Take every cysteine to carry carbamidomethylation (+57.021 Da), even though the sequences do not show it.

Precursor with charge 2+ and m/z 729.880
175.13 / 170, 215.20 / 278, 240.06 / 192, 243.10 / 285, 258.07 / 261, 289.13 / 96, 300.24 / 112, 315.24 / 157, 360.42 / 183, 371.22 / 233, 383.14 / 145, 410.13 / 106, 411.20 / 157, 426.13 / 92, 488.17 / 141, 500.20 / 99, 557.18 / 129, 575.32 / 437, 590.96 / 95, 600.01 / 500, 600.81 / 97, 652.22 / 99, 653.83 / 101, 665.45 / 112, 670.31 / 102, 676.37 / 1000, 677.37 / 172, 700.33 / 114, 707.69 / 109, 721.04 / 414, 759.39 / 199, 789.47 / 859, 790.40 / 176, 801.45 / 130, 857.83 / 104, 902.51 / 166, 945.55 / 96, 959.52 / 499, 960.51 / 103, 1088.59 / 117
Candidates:
1. LEQEGLLTSQANR: 0.99
PTMs: none
Molecular formula: C60H103N19O23
Intensity explained: 69%
Measured neutral mass: 1457.745 Da
Fragment matches:
ion	m/z
y1	175.13
a2	215.20
b2	243.10
y2	289.13
b3	371.22
y4	488.17
b4	500.20
b5	557.18
y5	575.32
y11-H2O++	600.01
b6	670.31
y6	676.37
y6 M+1	677.37
parent-H2O++	721.04
y7	789.47
y7 M+1	790.40
y8	902.51
y9	959.52
y9 M+1	960.51
y10	1088.59

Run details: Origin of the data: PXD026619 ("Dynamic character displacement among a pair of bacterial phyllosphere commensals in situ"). The study covers Rhizobium sp. Leaf68 and Sphingomonas sp. Leaf257. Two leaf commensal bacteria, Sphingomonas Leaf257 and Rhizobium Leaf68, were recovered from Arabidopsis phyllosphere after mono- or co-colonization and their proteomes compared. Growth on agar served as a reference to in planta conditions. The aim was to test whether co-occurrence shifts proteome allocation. Proteins were proteolysed with trypsin. For these measurements the instrument was Orbitrap Fusion and fragmentation was done by HCD. Fragment tolerance: 0.5 m/z.